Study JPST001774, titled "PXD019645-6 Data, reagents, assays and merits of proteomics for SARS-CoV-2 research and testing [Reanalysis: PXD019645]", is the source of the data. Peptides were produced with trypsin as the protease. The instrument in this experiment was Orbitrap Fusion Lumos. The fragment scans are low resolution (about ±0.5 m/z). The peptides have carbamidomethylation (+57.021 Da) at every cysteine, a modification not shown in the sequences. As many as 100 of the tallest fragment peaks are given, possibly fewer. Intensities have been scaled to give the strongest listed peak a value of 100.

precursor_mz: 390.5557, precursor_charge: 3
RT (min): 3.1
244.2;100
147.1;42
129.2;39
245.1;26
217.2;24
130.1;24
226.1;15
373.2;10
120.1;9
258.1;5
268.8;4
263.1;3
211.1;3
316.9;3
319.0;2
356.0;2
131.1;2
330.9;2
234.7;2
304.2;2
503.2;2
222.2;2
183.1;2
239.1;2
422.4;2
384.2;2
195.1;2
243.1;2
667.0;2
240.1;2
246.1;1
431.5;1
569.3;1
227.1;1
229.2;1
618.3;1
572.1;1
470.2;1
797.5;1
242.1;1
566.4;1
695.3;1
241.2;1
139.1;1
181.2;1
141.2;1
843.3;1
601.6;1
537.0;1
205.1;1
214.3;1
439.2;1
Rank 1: EQAPLQVSGIK (confidence 70%) or EKPEKGKEPK (confidence 10%)
Assigned peaks for the first candidate:
129.2  y1-H2O
147.1  y1
258.1  b2
373.2  y7 2+